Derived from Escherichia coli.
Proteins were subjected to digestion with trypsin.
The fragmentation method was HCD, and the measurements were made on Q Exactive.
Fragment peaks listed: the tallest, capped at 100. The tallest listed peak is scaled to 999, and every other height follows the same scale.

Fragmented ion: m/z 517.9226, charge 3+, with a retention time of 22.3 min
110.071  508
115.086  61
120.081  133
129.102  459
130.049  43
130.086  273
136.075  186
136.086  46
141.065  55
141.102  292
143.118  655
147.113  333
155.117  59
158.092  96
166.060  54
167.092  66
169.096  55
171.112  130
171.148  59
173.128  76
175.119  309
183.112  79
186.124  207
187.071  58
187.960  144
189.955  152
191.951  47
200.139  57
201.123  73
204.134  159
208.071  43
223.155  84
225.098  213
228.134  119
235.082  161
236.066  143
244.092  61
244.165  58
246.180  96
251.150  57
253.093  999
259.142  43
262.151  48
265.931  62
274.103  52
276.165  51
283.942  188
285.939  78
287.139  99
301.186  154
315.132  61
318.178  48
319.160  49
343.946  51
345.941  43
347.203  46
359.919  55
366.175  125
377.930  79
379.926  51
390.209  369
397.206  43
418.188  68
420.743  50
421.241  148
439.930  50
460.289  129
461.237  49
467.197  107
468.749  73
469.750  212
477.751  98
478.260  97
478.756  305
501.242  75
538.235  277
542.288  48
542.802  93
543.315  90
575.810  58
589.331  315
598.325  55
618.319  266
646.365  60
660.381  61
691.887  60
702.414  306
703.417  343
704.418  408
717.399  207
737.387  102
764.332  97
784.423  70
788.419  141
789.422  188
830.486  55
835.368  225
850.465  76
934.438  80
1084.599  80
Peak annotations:
Imm-H	110.071
y(1)-17	158.092
y(1)	175.119
b(2)-18	225.098
y(2)	262.151
y(4)	390.209
internal PEAV	397.206
b(8)(2+)	418.188
b(4)	467.197
y(5)-18	501.242
b(5)	538.235
y(6)	618.319
b(7)	764.332
y(8)	788.419
b(8)	835.368
b(9)	934.438
Proposed peptide: (cam)-ANSHAPEAVVEGASR
Estimated probability: 0.45
Other possibilities: ANSH(cam)APEAVVEGASR (0.25)
Too few site-determining ions to place the modification firmly.
Measured neutral mass: 1550.746 Da